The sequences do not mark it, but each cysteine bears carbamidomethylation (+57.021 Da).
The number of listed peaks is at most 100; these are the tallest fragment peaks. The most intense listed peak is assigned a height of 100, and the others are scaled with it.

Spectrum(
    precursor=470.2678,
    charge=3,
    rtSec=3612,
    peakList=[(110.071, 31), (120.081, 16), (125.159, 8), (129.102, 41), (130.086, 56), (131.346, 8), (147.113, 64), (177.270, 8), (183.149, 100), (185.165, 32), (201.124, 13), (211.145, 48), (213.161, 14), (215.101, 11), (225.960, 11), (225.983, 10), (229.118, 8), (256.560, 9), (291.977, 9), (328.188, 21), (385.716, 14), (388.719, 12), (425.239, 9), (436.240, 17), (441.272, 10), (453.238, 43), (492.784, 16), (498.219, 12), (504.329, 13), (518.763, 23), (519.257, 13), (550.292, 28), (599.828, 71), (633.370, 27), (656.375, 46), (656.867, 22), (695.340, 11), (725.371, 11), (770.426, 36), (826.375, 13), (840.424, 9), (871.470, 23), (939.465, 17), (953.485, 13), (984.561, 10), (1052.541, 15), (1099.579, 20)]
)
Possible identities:
#1 PLVDLTHEMLLK | very strong
Chemical formula: C64H109N15O18S; Theoretical neutral mass: 1407.7796 Da; Error: +1.4 ppm; Intensity explained: 80%; Measured neutral mass: 1407.782 Da; Cleavage: one end was not made by the enzyme; Stretches of unproven order: none
Identified fragments:
- H immonium, 110.07
- y1-H2O, 129.10
- y1-NH3, 130.09
- y1, 147.11
- a2, 183.15
- LV-CO internal, 185.17
- DL-CO internal, 201.12
- b2, 211.15
- LV internal, 213.16
- VD internal, 215.10
- DL internal, 229.12
- LVD internal, 328.19
- y6^2, 385.72
- b7^2, 388.72
- b4, 425.24
- y7^2, 436.24
- LVDL internal, 441.27
- b8^2, 453.24
- y8^2, 492.78
- y4, 504.33
- b9^2, 518.76
- y9^2, 550.29
- y10^2, 599.83
- y5, 633.37
- y11^2, 656.38
- y6, 770.43
- y7, 871.47
- y8, 984.56
- y9, 1099.58

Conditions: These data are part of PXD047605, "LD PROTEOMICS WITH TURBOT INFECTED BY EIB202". organism=Scophthalmus maximus. Sample details: material: liver lipid droplets; time: 48 hours post-injection; treatment: PBS injection (control). Digest: trypsin. Data were collected with HCD fragmentation on Q Exactive HF.